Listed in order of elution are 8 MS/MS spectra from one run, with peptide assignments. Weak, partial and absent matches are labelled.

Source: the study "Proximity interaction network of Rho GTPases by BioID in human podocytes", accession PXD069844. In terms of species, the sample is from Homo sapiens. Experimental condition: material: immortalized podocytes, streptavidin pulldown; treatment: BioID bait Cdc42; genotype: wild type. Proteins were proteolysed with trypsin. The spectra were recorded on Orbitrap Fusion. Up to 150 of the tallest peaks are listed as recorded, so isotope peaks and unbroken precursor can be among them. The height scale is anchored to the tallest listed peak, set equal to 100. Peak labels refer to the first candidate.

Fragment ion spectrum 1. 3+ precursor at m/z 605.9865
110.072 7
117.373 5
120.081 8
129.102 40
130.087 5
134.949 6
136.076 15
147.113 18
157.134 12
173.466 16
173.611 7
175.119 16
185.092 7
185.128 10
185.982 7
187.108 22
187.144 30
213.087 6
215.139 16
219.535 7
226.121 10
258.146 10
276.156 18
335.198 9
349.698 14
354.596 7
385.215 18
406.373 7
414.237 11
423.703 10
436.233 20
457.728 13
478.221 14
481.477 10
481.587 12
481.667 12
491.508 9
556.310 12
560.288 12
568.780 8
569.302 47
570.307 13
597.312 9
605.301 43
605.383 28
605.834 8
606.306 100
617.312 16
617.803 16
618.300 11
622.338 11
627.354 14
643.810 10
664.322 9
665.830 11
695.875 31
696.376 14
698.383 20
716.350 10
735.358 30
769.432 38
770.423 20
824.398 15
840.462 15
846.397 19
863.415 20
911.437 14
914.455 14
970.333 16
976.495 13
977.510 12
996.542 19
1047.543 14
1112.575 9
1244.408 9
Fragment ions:
  147.113 y1 +K
  276.156 y2 +E
  478.221 y4 +SD
  664.322 y5 +K[+58.0055]
  735.358 y6 +A
  863.415 y7 +Q
  976.495 y8 +L
  1047.543 y9 +A
  414.237 b4
  556.310 b6 +AA
  627.354 b7 +A
  698.383 b8 +A
  349.698 b8^2
  769.432 b9 +A
  385.215 b9^2
  840.462 b10 +A
  129.102 y1-H2O
  130.087 y1-NH3
  258.146 y2-H2O
  846.397 y7-NH3
  423.703 y7-NH3^2
  187.108 a2
Top hit: VDKAAAAAAALQAK[+58.0055]SDEK
Assignment confidence: 0.75

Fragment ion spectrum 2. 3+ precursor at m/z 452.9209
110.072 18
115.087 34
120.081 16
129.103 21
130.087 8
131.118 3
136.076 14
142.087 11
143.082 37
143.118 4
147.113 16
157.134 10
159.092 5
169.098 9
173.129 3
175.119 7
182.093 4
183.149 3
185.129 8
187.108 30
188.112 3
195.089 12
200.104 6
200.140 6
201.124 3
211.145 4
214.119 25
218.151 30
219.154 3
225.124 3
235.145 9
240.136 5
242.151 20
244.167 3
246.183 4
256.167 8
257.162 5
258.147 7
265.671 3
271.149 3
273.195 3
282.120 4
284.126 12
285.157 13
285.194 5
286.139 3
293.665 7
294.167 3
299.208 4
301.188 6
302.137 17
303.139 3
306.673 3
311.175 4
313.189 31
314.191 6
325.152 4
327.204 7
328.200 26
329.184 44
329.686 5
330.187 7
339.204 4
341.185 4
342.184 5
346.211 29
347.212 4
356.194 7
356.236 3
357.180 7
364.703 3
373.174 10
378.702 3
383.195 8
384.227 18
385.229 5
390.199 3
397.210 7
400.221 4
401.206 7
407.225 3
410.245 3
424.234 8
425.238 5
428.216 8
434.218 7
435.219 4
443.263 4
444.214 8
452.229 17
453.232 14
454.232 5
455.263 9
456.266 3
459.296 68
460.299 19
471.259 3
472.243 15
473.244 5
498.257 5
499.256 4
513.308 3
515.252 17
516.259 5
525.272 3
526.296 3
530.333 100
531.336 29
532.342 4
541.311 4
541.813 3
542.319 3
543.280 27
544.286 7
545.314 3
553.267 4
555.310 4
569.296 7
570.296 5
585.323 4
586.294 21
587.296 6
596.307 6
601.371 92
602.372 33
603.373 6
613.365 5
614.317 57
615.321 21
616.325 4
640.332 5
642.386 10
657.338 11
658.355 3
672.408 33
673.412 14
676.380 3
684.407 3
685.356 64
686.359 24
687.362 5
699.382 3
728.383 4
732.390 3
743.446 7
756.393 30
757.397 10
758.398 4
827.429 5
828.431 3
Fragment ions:
  147.113 y1 +K
  218.151 y2 +A
  346.211 y3 +Q
  459.296 y4 +L
  530.333 y5 +A
  265.671 y5^2
  601.371 y6 +A
  301.188 y6^2
  672.408 y7 +A
  743.446 y8 +A
  443.263 y10^2 +AA
  401.206 b3 +VDK[+58.0055]
  472.243 b4 +A
  543.280 b5 +A
  614.317 b6 +A
  685.356 b7 +A
  756.393 b8 +A
  378.702 b8^2
  827.429 b9 +A
  129.103 y1-H2O
  130.087 y1-NH3
  200.140 y2-H2O
  201.124 y2-NH3
  328.200 y3-H2O
  329.184 y3-NH3
  513.308 y5-NH3
  383.195 b3-H2O
  525.272 b5-H2O
  596.307 b6-H2O
  187.108 a2
  115.087 int(AA-CO)
  143.082 int(AA)
  157.134 int(AL-CO)
  185.129 int(AL)
  200.104 int(QA)
  214.119 int(AAA)
  242.151 int(LQ)
  256.167 int(AAL)
  258.147 int(K[+58.0055]A)
  285.157 int(AAAA)
  302.137 int(DK[+58.0055])
  313.189 int(ALQ)
  327.204 int(AAAL)
  373.174 int(DK[+58.0055]A)
  384.227 int(AALQ)
  400.221 int(K[+58.0055]AAA)
  444.214 int(DK[+58.0055]AA)
  188.112 a2 13C
  219.154 y2 13C
  303.139 int(DK[+58.0055]) 13C
  314.191 int(ALQ) 13C
  330.187 y3-NH3 13C
  347.212 y3 13C
  385.229 int(AALQ) 13C
  460.299 y4 13C
  473.244 b4 13C
  531.336 y5 13C
  532.342 y5 13C2
  544.286 b5 13C
  602.372 y6 13C
  603.373 y6 13C2
  615.321 b6 13C
  616.325 b6 13C2
  673.412 y7 13C
  686.359 b7 13C
  687.362 b7 13C2
  757.397 b8 13C
  758.398 b8 13C2
  828.431 b9 13C
Top hit: VDK[+58.0055]AAAAAAALQAK
Assignment confidence: 0.70

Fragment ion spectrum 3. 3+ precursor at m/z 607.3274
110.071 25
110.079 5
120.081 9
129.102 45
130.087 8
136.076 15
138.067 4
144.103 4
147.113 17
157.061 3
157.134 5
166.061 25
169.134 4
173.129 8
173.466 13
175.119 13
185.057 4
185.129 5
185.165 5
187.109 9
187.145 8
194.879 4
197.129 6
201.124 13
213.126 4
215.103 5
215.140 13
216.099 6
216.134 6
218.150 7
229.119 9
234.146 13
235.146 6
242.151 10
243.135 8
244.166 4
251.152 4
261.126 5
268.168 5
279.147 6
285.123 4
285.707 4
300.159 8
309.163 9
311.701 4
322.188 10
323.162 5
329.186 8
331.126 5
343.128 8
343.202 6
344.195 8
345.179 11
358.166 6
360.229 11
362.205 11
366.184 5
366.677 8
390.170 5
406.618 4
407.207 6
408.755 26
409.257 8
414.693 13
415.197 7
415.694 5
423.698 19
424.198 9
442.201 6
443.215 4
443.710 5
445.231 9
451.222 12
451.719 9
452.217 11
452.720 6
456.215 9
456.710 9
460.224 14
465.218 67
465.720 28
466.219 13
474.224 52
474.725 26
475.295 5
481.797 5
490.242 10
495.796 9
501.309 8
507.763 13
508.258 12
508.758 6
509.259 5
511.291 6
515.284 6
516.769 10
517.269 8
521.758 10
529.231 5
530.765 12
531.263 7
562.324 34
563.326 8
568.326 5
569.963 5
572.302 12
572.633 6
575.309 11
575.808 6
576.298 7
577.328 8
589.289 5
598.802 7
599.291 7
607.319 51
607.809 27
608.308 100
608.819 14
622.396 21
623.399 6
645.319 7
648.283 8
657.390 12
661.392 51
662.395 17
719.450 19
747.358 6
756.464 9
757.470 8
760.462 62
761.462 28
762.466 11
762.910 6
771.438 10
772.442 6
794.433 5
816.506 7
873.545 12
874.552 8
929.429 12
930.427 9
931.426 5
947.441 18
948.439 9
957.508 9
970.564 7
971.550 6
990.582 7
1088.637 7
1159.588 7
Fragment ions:
  147.113 y1 +K
  234.146 y2 +S
  362.205 y3 +Q
  475.295 y4 +L
  562.324 y5 +S
  661.392 y6 +V
  760.462 y7 +V
  873.545 y8 +I
  1088.637 y10 +NT
  166.061 b1 +[+27.9949]-H
  279.147 b2 +L
  407.207 b3 +Q
  508.258 b4 +T
  645.319 b5 +H
  323.162 b5^2
  366.677 b6^2 +S
  423.698 b7^2 +N
  947.441 b8 +T
  474.224 b8^2
  530.765 b9^2 +I
  1159.588 b10 +V
  129.102 y1-H2O
  130.087 y1-NH3
  216.134 y2-H2O
  344.195 y3-H2O
  345.179 y3-NH3
  762.910 y14-NH3^2
  490.242 b4-H2O
  358.166 b6-NH3^2
  414.693 b7-H2O^2
  929.429 b8-H2O
  465.218 b8-H2O^2
  521.758 b9-H2O^2
  138.067 a1
  251.152 a2
  173.129 int(SL-CO)
  187.109 int(VS)
  187.145 int(TI-CO)
  197.129 int(TI-H2O)
  201.124 int(SL)
  215.140 int(TI)
  216.099 int(NT)
  242.151 int(LQ)
  329.186 int(NTI)
  343.202 int(LQT)
  110.071 imm H
  415.197 b7-H2O^2 13C
  424.198 b7^2 13C
  465.720 b8-H2O^2 13C
  466.219 b8-H2O^2 13C2
  474.725 b8^2 13C
  509.259 b4 13C
  531.263 b9^2 13C
  563.326 y5 13C
  662.395 y6 13C
  761.462 y7 13C
  762.466 y7 13C2
  874.552 y8 13C
  930.427 b8-H2O 13C
  931.426 b8-H2O 13C2
  948.439 b8 13C
Top hit: [+27.9949]-HLQTHSNTIVVSLQSK
Assignment confidence: 0.85
PTMs: formylation on the N-terminus | Calculated mass: 1818.9588 Da | Protein: Syntaxin-5 (STX5, Q13190) | Taxon: Homo sapiens

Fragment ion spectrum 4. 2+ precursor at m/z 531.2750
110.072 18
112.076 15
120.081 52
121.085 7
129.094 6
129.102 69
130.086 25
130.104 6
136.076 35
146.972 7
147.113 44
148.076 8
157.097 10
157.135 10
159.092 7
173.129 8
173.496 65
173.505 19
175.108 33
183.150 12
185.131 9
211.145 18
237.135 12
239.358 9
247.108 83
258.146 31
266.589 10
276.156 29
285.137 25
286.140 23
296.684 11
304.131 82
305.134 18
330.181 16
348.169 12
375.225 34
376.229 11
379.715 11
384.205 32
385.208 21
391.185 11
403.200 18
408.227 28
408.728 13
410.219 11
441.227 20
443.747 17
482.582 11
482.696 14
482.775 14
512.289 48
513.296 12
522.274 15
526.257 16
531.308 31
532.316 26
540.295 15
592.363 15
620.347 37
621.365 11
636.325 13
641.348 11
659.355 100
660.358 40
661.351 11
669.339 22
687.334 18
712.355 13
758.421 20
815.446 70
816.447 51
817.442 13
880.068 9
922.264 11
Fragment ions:
  147.113 y1 +K
  276.156 y2 +E
  375.225 y3 +V
  512.289 y4 +H
  659.355 y5 +F
  330.181 y5^2
  758.421 y6 +V
  379.715 y6^2
  815.446 y7 +G
  408.227 y7^2
  443.747 y8^2 +A
  247.108 b2 +[+27.9949]-FA
  304.131 b3 +G
  403.200 b4 +V
  687.334 b6 +FH
  129.102 y1-H2O
  130.086 y1-NH3
  258.146 y2-H2O
  641.348 y5-H2O
  148.076 a1
  522.274 precursor-H2O^2
  157.097 int(GV)
  237.135 int(HV)
  285.137 int(FH)
  384.205 int(VFH)
  441.227 int(GVFH)
  110.072 imm H
  120.081 imm F
  121.085 imm F 13C
  130.104 y1-H2O 13C
  305.134 b3 13C
  376.229 y3 13C
  408.728 y7^2 13C
  513.296 y4 13C
  660.358 y5 13C
  816.447 y7 13C
Top hit: [+27.9949]-FAGVFHVEK
Assignment confidence: 0.90
PTMs: formylation on the N-terminus | Calculated mass: 1060.5342 Da | Protein: CD44 antigen (CD44, P16070) | Taxon: Homo sapiens

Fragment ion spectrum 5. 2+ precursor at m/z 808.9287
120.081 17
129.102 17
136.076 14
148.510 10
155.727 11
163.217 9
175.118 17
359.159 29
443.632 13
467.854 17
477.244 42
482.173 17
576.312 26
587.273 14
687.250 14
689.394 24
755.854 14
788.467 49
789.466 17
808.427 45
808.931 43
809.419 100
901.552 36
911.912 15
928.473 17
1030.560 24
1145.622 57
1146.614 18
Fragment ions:
  175.118 y1 +R
  477.244 y5
  576.312 y6 +V
  689.394 y7 +L
  788.467 y8 +V
  901.552 y9 +I
  1145.622 y11 +DE
  359.159 b3 +[+27.9949]-KSD
  587.273 b5 +ID
  928.473 b8 +EIV
  129.102 a1
  808.931 precursor^2
  789.466 y8 13C
Top hit: [+27.9949]-KSDIDEIVLVGGSTR
Assignment confidence: 0.50
Next best: KS[+27.9949]DIDEIVLVGGSTR 0.40
Protein: Endoplasmic reticulum chaperone BiP (HSPA5, P11021) | Taxon: Homo sapiens

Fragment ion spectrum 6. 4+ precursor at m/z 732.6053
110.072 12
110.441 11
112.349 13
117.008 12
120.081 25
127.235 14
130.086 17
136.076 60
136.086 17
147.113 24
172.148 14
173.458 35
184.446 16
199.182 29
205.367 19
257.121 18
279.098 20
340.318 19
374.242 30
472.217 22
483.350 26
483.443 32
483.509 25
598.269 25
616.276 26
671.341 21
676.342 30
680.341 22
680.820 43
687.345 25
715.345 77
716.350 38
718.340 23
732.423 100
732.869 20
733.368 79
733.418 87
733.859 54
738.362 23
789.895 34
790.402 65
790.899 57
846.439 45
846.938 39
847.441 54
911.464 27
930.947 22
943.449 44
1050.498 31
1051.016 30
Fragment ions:
  147.113 y1 +K
  374.242 y4 +AGV
  789.895 y14^2
  846.439 y15^2 +L
  472.217 b4
  616.276 b6 +GS
  715.345 b7 +V
  943.449 b9 +ID
  130.086 y1-NH3
  687.345 a7
  136.076 imm Y
  716.350 b7 13C
  790.402 y14^2 13C
  790.899 y14^2 13C2
  846.938 y15^2 13C
  847.441 y15^2 13C2
Top hit: RAEDGSVIDYELIDQDARDLYDAGVK picked at isotope +1
Assignment confidence: 0.70
Next best: RAEDGSVIDYELIDQ[+0.9840]DARDLYDAGVK 0.10

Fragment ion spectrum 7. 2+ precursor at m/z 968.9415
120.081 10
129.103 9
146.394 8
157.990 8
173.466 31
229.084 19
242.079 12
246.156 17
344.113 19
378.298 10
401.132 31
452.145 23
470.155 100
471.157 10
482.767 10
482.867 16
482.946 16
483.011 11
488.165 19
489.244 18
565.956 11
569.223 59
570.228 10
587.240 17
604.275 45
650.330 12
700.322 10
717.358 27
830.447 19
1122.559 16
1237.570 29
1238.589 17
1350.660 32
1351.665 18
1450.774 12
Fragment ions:
  246.156 y2 +AR
  489.244 y4 +QD
  604.275 y5 +D
  717.358 y6 +I
  830.447 y7 +L
  1122.559 y9 +YE
  1237.570 y10 +D
  1350.660 y11 +I
  229.084 b2 +[+27.9949]-AE
  344.113 b3 +D
  401.132 b4 +G
  488.165 b5 +S
  587.240 b6 +V
  700.322 b7 +I
  470.155 b5-H2O
  569.223 b6-H2O
  471.157 b5-H2O 13C
  570.228 b6-H2O 13C
  1351.665 y11 13C
Top hit: [+27.9949]-AEDGSVIDYELIDQDAR
Assignment confidence: 0.90
PTMs: formylation on the N-terminus | Calculated mass: 1935.8698 Da | Protein: Annexin A2 (ANXA2, P07355) | Taxon: Homo sapiens

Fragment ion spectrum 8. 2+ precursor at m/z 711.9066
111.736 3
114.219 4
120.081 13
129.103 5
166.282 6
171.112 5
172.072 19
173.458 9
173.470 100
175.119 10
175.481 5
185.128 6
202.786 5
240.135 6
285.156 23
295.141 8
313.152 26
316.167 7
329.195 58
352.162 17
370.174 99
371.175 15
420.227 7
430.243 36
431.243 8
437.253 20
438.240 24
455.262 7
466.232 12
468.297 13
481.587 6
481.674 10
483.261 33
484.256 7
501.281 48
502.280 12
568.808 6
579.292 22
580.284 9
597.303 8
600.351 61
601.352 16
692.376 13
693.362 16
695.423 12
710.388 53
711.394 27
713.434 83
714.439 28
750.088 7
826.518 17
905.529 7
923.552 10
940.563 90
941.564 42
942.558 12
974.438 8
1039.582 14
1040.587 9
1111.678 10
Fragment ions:
  175.119 y1 +R
  329.195 y3 +PG
  430.243 y4 +T
  501.281 y5 +A
  600.351 y6 +V
  826.518 y8 +II
  940.563 y9 +N
  313.152 b3 +[+27.9949]-LGN
  370.174 b4 +G
  483.261 b5 +I
  597.303 b6 +N
  484.256 y5-NH3
  695.423 y7-H2O
  295.141 b3-H2O
  352.162 b4-H2O
  466.232 b5-NH3
  579.292 b6-H2O
  692.376 b7-H2O
  693.362 b7-NH3
  171.112 a2
  285.156 a3
  455.262 a5
  172.072 int(GN)
  371.175 b4 13C
  431.243 y4 13C
  502.280 y5 13C
  601.352 y6 13C
  941.564 y9 13C
Top hit: [+27.9949]-LGNGINIIVATPGR
Assignment confidence: 0.45